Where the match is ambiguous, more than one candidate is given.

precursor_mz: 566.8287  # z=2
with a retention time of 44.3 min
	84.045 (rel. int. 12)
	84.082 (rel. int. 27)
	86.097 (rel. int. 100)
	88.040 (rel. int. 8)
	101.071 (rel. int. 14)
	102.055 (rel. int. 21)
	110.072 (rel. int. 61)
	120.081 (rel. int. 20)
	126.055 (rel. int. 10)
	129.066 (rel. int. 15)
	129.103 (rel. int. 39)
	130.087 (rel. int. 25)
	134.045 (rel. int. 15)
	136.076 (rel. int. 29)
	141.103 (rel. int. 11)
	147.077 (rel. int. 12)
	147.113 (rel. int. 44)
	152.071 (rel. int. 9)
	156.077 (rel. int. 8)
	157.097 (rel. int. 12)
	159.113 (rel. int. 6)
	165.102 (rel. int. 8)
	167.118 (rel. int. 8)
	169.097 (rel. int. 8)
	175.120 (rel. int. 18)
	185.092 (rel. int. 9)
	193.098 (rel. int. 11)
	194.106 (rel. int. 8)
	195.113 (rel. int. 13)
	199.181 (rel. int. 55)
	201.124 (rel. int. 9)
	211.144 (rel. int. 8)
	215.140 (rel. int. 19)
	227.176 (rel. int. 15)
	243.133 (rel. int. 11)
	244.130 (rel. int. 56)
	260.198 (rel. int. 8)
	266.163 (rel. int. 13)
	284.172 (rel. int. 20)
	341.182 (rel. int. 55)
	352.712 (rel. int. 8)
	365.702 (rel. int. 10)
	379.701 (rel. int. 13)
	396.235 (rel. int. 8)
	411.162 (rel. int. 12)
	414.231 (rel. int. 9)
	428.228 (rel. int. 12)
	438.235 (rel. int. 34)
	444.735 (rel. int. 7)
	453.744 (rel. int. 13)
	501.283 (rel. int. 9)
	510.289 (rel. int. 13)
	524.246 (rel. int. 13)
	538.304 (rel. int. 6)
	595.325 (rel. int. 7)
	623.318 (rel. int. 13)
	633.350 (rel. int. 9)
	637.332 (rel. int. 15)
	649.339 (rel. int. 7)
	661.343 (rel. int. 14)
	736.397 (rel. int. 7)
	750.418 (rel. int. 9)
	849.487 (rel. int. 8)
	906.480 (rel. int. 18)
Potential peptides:
#1 LLDSHALVHK: 0.99
Modifications: none | Formula: C51H85N15O14 | Monoisotopic mass: 1131.6400 Da | Matched intensity: 47% | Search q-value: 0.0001 | Source protein: GB1/RHD3-type G domain-containing protein (atln-1, Q9BMU4) | Protein's organism: Caenorhabditis elegans
Peak assignments:
	84.045 (rel. int. 12) "n/a"
	84.082 (rel. int. 27) "imm K-NH3"
	86.097 (rel. int. 100) "imm L/I"
	88.040 (rel. int. 8) "imm D"
	101.071 (rel. int. 14) "n/a"
	102.055 (rel. int. 21) "n/a"
	110.072 (rel. int. 61) "imm H"
	120.081 (rel. int. 20) "n/a"
	126.055 (rel. int. 10) "n/a"
	129.066 (rel. int. 15) "n/a"
	129.103 (rel. int. 39) "y1-H2O"
	130.087 (rel. int. 25) "y1-NH3"
	134.045 (rel. int. 15) "n/a"
	136.076 (rel. int. 29) "n/a"
	141.103 (rel. int. 11) "n/a"
	147.077 (rel. int. 12) "n/a"
	147.113 (rel. int. 44) "y1"
	152.071 (rel. int. 9) "n/a"
	156.077 (rel. int. 8) "n/a"
	157.097 (rel. int. 12) "n/a"
	159.113 (rel. int. 6) "n/a"
	165.102 (rel. int. 8) "n/a"
	167.118 (rel. int. 8) "n/a"
	169.097 (rel. int. 8) "n/a"
	175.120 (rel. int. 18) "n/a"
	185.092 (rel. int. 9) "n/a"
	193.098 (rel. int. 11) "n/a"
	194.106 (rel. int. 8) "n/a"
	195.113 (rel. int. 13) "n/a"
	199.181 (rel. int. 55) "a2"
	201.124 (rel. int. 9) "n/a"
	211.144 (rel. int. 8) "n/a"
	215.140 (rel. int. 19) "n/a"
	227.176 (rel. int. 15) "b2"
	243.133 (rel. int. 11) "n/a"
	244.130 (rel. int. 56) "n/a"
	260.198 (rel. int. 8) "n/a"
	266.163 (rel. int. 13) "y2-H2O"
	284.172 (rel. int. 20) "y2"
	341.182 (rel. int. 55) "n/a"
	352.712 (rel. int. 8) "y6 2+"
	365.702 (rel. int. 10) "n/a"
	379.701 (rel. int. 13) "n/a"
	396.235 (rel. int. 8) "y7 2+"
	411.162 (rel. int. 12) "int(DSHA)"
	414.231 (rel. int. 9) "n/a"
	428.228 (rel. int. 12) "n/a"
	438.235 (rel. int. 34) "n/a"
	444.735 (rel. int. 7) "y8-H2O 2+"
	453.744 (rel. int. 13) "y8 2+"
	501.283 (rel. int. 9) "y9-H2O 2+"
	510.289 (rel. int. 13) "y9 2+"
	524.246 (rel. int. 13) "n/a"
	538.304 (rel. int. 6) "n/a"
	595.325 (rel. int. 7) "n/a"
	623.318 (rel. int. 13) "n/a"
	633.350 (rel. int. 9) "n/a"
	637.332 (rel. int. 15) "b6"
	649.339 (rel. int. 7) "n/a"
	661.343 (rel. int. 14) "n/a"
	736.397 (rel. int. 7) "n/a"
	750.418 (rel. int. 9) "b7"
	849.487 (rel. int. 8) "b8"
	906.480 (rel. int. 18) "y8"

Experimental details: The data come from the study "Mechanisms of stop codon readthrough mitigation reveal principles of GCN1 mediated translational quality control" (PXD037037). Species in the dataset: Caenorhabditis elegans and Homo sapiens. The proteins underwent trypsin digestion. The instrument was Q Exactive HF, and the fragmentation method was HCD.